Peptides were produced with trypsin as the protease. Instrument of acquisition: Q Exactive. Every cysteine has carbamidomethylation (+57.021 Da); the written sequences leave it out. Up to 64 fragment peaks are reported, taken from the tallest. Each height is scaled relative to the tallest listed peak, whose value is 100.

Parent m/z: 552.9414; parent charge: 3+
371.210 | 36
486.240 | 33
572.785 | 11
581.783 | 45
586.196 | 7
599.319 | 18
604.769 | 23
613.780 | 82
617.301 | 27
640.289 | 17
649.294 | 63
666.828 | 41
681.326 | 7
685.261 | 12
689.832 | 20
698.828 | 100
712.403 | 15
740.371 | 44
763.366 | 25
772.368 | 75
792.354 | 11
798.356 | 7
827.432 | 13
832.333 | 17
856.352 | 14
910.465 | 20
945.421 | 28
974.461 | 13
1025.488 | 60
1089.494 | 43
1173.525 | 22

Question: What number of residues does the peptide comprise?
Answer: It contains 14 residues.

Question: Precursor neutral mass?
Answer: It comes to 1655.802 Da, via (m/z − 1.00728) × 3.

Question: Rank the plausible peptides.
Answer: LFVAHDM[+15.9949]DLIDHSK
Match confidence: secure

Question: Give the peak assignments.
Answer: {"698.828": "y(12)++", "613.780": "y(10)++", "772.368": "y(13)++", "649.294": "y(11)++", "581.783": "y(10)-CH4SO++", "740.371": "y(13)-CH4SO++", "1089.494": "y(9)", "371.210": "y(3)", "945.421": "b(8)", "617.301": "y(11)-CH4SO++", "763.366": "y(13)-H2O++", "604.769": "y(10)-H2O++", "689.832": "y(12)-H2O++", "910.465": "y(8)-CH4SO", "599.319": "y(5)", "640.289": "y(11)-H2O++", "712.403": "y(6)", "827.432": "y(7)", "974.461": "y(8)"}